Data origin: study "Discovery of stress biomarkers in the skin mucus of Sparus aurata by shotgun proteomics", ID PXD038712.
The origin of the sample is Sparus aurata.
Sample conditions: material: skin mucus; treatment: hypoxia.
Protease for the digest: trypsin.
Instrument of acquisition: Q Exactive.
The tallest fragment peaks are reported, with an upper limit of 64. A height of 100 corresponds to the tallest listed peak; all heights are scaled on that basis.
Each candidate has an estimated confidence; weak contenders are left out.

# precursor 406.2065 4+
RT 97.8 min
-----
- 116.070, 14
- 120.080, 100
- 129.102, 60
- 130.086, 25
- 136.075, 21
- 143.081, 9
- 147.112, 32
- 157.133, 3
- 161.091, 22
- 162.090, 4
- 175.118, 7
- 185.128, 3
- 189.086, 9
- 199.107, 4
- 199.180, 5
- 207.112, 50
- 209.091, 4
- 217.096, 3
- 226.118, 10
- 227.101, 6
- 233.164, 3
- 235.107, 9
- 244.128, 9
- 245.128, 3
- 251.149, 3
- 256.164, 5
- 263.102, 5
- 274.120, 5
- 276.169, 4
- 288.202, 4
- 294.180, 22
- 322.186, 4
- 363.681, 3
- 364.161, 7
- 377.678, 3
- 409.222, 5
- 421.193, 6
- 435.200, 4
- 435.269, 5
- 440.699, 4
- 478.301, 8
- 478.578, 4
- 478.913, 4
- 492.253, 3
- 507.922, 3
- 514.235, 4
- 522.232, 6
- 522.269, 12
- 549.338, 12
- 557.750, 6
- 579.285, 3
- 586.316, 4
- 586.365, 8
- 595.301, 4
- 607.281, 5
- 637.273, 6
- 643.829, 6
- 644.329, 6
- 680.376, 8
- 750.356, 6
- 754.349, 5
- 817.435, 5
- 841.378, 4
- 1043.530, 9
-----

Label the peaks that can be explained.
Imm-F: 120.080
y1-H2O: 129.102
y1-NH3: 130.086
internal AA: 143.081
y1: 147.112
internal AL-CO: 157.133
a2: 161.091
internal AL: 185.128
b2: 189.086
internal PE-CO: 199.107
internal SF-CO: 207.112
internal PE-H2O: 209.091
internal SF-H2O: 217.096
internal PE: 227.101
internal SF: 235.107
internal DK: 244.128
internal AAL: 256.164
internal FD: 263.102
internal MAA: 274.120
y2-H2O: 276.169
y2: 294.180
internal PEH: 364.161
y7(2+): 409.222
y4: 478.301
y12(3+): 478.578
y12(3+) isotope: 478.913
internal KPEH: 492.253
y9(2+): 522.269
y5: 549.338
y10(2+): 586.316
internal PEHMAA: 637.273
y11(2+): 643.829
y11(2+) isotope: 644.329
y6: 680.376
y7: 817.435
y9: 1043.530

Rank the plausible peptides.
TSFDKPEHMAALFK
Posterior probability: 0.99
Could also be: none

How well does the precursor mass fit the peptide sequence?
That is an error of -0.1 ppm, since the calculated m/z is 406.2065.

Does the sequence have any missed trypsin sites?
No, none.

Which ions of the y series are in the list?
y1, y2, y4, y5, y6, y7, y9, y10, y11 and y12.

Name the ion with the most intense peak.
m/z: 120.080 | Ion: Imm-F | Description: the immonium ion of phenylalanine